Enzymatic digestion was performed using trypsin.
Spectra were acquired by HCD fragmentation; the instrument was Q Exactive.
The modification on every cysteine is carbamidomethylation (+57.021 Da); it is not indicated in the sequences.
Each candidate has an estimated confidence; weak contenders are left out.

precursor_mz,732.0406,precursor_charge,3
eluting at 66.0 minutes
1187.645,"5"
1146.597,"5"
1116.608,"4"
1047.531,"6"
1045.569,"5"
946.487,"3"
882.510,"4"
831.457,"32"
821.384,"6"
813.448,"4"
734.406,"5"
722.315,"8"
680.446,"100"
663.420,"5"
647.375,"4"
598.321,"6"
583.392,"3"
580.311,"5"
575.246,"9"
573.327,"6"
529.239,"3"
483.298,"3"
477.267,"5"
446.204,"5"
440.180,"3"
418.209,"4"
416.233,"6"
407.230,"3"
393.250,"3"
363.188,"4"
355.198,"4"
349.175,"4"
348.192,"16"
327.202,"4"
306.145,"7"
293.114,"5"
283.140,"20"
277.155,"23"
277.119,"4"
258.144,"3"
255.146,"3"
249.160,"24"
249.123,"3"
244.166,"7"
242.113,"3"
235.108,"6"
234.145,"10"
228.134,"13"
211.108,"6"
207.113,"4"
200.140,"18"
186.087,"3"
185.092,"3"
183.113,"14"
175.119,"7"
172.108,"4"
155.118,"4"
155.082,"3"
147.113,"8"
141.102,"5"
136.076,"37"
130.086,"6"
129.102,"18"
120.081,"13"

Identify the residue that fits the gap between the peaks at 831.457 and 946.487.
Gap of 115.030 observed, consistent with residue mass 115.027 for aspartate (D).

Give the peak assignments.
120.081: imm F
129.102: y1-H2O
130.086: y1-NH3
136.076: imm Y
147.113: y1
200.140: a2
211.108: b2-NH3
228.134: b2
234.145: y2
242.113: internal PSG
258.144: internal SGL
283.140: internal PGQ
349.175: y3
355.198: internal PSGL
407.230: y8-H2O 2+
416.233: y8 2+
440.180: internal YEF
446.204: internal PGQY
477.267: y4
573.327: y5-NH3
575.246: internal PGQYE
598.321: internal PSGLKD
647.375: y6
722.315: internal PGQYEF
734.406: y7
813.448: y8-H2O
831.457: y8
946.487: y9
1047.531: y10
1146.597: y11

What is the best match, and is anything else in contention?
{"INPGQYEFVVTDPSGLKDSK": "high, 99%"}